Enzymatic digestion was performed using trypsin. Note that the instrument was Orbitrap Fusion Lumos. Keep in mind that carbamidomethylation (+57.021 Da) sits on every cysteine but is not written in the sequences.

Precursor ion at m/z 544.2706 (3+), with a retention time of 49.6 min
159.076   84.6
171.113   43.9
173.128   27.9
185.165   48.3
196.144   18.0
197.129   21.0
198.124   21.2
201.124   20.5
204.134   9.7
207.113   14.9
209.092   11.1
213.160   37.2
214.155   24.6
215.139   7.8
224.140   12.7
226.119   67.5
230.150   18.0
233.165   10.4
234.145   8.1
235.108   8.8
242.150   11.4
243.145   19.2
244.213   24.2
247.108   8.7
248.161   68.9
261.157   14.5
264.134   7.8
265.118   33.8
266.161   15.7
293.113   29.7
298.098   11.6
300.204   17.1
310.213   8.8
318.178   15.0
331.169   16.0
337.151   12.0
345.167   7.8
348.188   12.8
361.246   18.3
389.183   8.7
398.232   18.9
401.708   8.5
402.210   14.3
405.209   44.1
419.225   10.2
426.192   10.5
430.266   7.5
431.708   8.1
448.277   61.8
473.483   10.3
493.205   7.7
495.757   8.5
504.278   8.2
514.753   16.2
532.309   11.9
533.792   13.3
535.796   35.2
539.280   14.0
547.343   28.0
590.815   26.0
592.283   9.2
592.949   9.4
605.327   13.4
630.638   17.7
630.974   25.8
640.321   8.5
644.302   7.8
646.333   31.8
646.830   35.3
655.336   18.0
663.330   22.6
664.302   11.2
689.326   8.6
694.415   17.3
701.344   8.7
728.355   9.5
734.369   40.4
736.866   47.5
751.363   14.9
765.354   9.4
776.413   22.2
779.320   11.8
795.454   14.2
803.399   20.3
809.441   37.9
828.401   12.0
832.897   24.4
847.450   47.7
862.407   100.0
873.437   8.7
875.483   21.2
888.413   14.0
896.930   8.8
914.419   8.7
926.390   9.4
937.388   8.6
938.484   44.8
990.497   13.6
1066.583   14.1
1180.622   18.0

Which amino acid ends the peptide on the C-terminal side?
K, lysine.

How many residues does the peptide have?
The peptide is 14 residues long.

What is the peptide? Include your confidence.
SAYENKEDFVSLTK
ID confidence: almost certain, 99%
Other candidates: none

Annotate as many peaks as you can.
b2 159.076; y2-H2O 230.150; y2 248.161; y3 361.246; y4-H2O 430.266; y4 448.277; y9++ 533.792; y5 547.343; y10++ 590.815; y11-H2O++ 646.333; y11-H2O++ M+1 646.830; y11++ 655.336; y6 694.415; y12-NH3++ 728.355; y12++ 736.866; y7 809.441; b8 937.388; y8 938.484; y9 1066.583; y10 1180.622
Probable second peptide in the scan: QILSDLANSK, charge 2, m/z 544.80; its peaks: y2 234.145; b2 242.150; y3 348.188; y4 419.225; y5 532.309; y7 734.369; y8 847.450